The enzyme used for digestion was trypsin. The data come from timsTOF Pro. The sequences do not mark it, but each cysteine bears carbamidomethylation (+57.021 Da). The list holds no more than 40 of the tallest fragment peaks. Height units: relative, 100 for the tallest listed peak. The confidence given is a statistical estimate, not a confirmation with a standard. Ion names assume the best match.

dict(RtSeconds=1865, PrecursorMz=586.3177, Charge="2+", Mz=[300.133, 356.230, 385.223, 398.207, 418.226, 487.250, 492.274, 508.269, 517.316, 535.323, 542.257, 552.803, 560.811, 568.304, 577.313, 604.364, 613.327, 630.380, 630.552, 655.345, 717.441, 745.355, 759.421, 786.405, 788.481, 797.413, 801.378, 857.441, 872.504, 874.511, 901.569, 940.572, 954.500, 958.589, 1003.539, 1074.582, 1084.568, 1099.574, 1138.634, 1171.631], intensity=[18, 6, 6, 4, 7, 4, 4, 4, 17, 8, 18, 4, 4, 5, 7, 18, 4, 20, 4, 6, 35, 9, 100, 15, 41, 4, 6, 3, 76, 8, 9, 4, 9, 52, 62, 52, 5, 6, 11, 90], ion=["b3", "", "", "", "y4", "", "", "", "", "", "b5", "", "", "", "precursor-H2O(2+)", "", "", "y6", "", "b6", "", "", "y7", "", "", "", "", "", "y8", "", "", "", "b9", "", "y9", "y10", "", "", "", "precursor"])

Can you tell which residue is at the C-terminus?
Lysine, K.

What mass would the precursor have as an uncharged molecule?
Subtract 1.00728 from the m/z and multiply the result by 2: 1170.621 Da.

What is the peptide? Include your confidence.
PAMLEIVEAAK
Match confidence: 0.99
Other possibilities: none

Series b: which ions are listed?
b3, b5, b6 and b9.

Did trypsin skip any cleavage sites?
There are none.

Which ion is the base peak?
Identity of m/z 759.421: y7 - the last 7 residues (EIVEAAK), charge 1+.